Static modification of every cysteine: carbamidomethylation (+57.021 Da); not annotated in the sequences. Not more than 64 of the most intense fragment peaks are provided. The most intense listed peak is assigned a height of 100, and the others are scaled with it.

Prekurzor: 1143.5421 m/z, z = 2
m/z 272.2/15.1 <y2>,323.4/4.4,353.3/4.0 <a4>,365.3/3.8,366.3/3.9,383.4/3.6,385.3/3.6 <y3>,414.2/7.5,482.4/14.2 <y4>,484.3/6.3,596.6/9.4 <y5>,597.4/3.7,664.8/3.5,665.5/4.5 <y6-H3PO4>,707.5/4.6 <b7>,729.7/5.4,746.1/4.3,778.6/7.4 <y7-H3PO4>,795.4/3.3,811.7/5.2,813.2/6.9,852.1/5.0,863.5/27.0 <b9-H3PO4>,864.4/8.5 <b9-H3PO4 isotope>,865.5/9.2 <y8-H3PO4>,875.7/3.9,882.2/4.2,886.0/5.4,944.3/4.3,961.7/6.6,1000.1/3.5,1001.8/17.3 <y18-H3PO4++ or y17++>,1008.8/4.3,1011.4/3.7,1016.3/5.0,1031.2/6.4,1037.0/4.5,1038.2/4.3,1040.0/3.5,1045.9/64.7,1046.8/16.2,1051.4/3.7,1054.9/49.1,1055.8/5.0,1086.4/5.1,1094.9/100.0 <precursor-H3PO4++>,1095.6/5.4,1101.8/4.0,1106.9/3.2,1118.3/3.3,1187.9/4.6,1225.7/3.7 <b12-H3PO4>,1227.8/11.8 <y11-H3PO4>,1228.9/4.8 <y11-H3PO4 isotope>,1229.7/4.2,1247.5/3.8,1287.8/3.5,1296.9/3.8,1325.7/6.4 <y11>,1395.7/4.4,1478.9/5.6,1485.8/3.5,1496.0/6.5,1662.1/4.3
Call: SVPPVARSS[Phospho]PQHSLS[Phospho]NPLPR
Est. probability: 65%
Competing matches: SVPPVARSS[Phospho]PQHS[Phospho]LSNPLPR (prob. 15%); SVPPVARS[Phospho]SPQHSLS[Phospho]NPLPR (prob. 10%)
Source protein: Serine/threonine-protein kinase tousled-like 2 (TLK2, Q86UE8) | Location: 103-122 | Organism: Homo sapiens | Neutral mass: 2285.070 Da

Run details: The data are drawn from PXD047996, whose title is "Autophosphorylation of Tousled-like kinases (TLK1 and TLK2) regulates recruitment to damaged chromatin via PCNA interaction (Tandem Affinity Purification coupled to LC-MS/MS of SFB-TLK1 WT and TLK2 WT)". The sample comes from Homo sapiens. The sample: strain: HEK293T; material: cell lysate, soluble fraction; genotype: overexpression of SFB-tagged TLK2 wild type; treatment: bait SFB-TLK2; time: 24 hours after transfection; medium: DMEM with 10% fetal bovine serum; extract: tandem affinity purification (streptavidin, S-protein). Source instrument: Orbitrap Fusion. Fragment tolerance: 0.5 m/z.